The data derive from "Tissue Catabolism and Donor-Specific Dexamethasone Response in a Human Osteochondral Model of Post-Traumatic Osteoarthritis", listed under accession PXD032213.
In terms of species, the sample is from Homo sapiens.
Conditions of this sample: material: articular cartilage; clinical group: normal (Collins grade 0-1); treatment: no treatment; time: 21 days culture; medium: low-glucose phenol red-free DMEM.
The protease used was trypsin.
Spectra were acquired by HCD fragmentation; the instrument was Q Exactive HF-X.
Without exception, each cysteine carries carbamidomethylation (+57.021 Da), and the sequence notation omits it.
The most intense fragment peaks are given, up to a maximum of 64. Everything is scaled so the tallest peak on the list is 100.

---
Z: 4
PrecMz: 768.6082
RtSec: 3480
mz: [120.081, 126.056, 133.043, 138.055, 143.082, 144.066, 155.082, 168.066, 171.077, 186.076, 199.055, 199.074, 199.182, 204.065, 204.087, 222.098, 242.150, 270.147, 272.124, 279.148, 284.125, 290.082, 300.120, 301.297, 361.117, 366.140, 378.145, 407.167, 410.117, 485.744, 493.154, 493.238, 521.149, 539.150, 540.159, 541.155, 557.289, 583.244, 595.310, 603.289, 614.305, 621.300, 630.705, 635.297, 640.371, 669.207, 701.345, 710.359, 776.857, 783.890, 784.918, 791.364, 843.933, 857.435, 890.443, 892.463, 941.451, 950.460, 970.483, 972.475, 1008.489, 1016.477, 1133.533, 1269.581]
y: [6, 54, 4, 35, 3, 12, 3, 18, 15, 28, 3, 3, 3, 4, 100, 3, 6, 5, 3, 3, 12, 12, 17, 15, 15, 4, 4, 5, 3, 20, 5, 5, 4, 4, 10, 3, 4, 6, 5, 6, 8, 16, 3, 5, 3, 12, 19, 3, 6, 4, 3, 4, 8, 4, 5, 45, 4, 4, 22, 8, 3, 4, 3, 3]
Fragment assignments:
y5: 557.29
y5++: 279.15
y6 +G: 614.31
y7 +S: 701.35
y9 +GV: 857.44
y10 +P[Oxidation]: 970.48
y10++: 485.74
y13 +P[Oxidation]GE: 1269.58
y13++: 635.30
y16++ +PGE: 776.86
b2 +GP: 155.08
b6: 493.24
b8 +GA: 621.30
b10 +P[Oxidation]G: 791.36
b12 +PQ: 1016.48
b8-H2O: 603.29
P[Oxidation]GV internal: 270.15
PGE internal: 284.13
GEP[Oxidation] internal: 300.12
imm. F: 120.08
Leading candidate: GPP[Oxidation]GPAGAP[Oxidation]GPQGFQGNPGEP[Oxidation]GEP[Oxidation]GVSGPMGPR (30%); alternatively GP[Oxidation]PGPAGAP[Oxidation]GPQGFQGNPGEP[Oxidation]GEP[Oxidation]GVSGPMGPR (5%)
Too few site-determining ions to place the modification firmly.